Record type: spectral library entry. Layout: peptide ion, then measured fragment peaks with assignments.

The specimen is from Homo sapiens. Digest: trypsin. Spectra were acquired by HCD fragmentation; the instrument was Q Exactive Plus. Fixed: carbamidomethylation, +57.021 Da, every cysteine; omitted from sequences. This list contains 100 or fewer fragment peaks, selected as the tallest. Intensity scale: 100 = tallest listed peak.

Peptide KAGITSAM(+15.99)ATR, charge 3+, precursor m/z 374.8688
-----
• mz=101.071 int=14.7
• mz=102.055 int=10.7
• mz=107.049 int=6.3
• mz=110.072 int=100.0
• mz=110.079 int=6.4
• mz=112.087 int=4.8 = imm R-NH3
• mz=115.087 int=6.2
• mz=120.081 int=35.2 = b3-H2O++
• mz=127.087 int=5.0
• mz=129.102 int=49.3
• mz=130.087 int=12.5
• mz=131.081 int=7.8
• mz=136.076 int=20.4
• mz=138.055 int=7.1
• mz=143.118 int=11.0
• mz=147.113 int=10.5
• mz=155.118 int=5.2
• mz=158.092 int=7.6 = y1-NH3+
• mz=167.081 int=12.8
• mz=171.075 int=4.8
• mz=171.113 int=9.7
• mz=173.071 int=5.1
• mz=175.119 int=69.1 = y1+
• mz=178.050 int=4.8
• mz=181.098 int=4.4
• mz=191.083 int=5.0
• mz=193.131 int=10.8
• mz=195.076 int=30.7
• mz=196.060 int=6.2
• mz=208.109 int=5.2
• mz=211.120 int=4.6
• mz=215.624 int=18.7
• mz=221.103 int=4.3
• mz=224.123 int=4.3
• mz=227.990 int=6.7
• mz=234.988 int=6.3
• mz=236.915 int=7.0
• mz=239.112 int=5.2 = y4-NH3++
• mz=240.136 int=4.5 = b3-NH3+
• mz=251.144 int=7.1
• mz=254.948 int=5.4
• mz=256.940 int=7.3
• mz=259.075 int=16.7
• mz=261.659 int=21.0
• mz=266.907 int=7.6
• mz=276.166 int=11.0 = y2+
• mz=277.182 int=10.6
• mz=288.203 int=5.0
• mz=294.955 int=4.9
• mz=296.944 int=19.6
• mz=296.977 int=5.1
• mz=300.967 int=9.9
• mz=303.213 int=11.6
• mz=307.632 int=9.4
• mz=308.171 int=4.6
• mz=312.180 int=8.1
• mz=314.957 int=14.1
• mz=323.135 int=5.3
• mz=328.884 int=5.4
• mz=329.193 int=5.3 = y3-H2O+
• mz=332.698 int=7.6
• mz=341.863 int=4.5
• mz=342.250 int=8.9 = a4+
• mz=347.204 int=53.7 = y3+
• mz=347.847 int=5.6
• mz=353.186 int=17.8
• mz=360.711 int=6.4
• mz=368.230 int=4.3
• mz=370.244 int=11.5 = b4+
• mz=378.143 int=4.9
• mz=385.256 int=59.9
• mz=397.219 int=11.2
• mz=403.218 int=11.0
• mz=415.732 int=6.0
• mz=416.229 int=12.9
• mz=416.297 int=20.8
• mz=419.205 int=8.2
• mz=430.192 int=4.6
• mz=430.242 int=43.9 = y4-CH4SO+
• mz=432.202 int=4.7
• mz=453.283 int=6.5 = b5-H2O+
• mz=471.294 int=4.3 = b5+
• mz=487.753 int=5.9
• mz=492.750 int=6.5
• mz=494.239 int=27.8 = y4+
• mz=501.278 int=18.0 = y5-CH4SO+
• mz=505.187 int=4.9
• mz=522.313 int=14.5
• mz=540.317 int=9.9 = b6-H2O+
• mz=553.359 int=5.2
• mz=558.325 int=12.4 = b6+
• mz=565.276 int=7.6 = y5+
• mz=570.301 int=5.6
• mz=588.313 int=16.4 = y6-CH4SO+
• mz=623.358 int=9.1
• mz=629.360 int=14.9 = b7+
• mz=689.357 int=8.2 = y7-CH4SO+
• mz=708.339 int=5.2
• mz=720.419 int=4.3
• mz=1086.809 int=4.3
-----
Chance of being right: 99%